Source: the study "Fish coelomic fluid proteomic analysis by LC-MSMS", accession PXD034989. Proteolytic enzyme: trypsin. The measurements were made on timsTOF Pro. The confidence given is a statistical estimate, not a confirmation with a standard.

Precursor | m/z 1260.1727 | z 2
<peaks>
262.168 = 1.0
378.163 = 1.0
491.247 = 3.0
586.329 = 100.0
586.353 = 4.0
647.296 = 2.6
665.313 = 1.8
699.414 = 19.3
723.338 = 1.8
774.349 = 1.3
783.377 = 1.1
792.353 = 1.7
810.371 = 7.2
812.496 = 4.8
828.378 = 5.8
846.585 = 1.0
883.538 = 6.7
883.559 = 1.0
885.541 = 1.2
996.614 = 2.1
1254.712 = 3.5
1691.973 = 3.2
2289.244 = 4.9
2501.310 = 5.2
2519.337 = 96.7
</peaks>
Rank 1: TEFLSSYPLNIEEIALIPGSLGR
Confidence in the match: secure
Mods: none
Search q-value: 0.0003
Protein: Ectonucleotide pyrophosphatase/phosphodiesterase 2 (LOC116055694, A0A8C9XMB3)
Protein positions: 364-386
Observed mass: 2518.331 Da
Order taken from the database: T1-E2, P8-I11, P18-R23
What each peak is: [(378.163, "b(3)+"), (491.247, "b(4)+"), (586.329, "y(6)+"), (647.296, "b(6)-H2O+"), (665.313, "b(6)+"), (699.414, "y(7)+"), (810.371, "b(7)-H2O+"), (812.496, "y(8)+"), (828.378, "b(7)+"), (883.538, "y(9)+"), (996.614, "y(10)+"), (1254.712, "y(12)+"), (1691.973, "y(16)+"), (2289.244, "y(21)+"), (2519.337, "parent+")]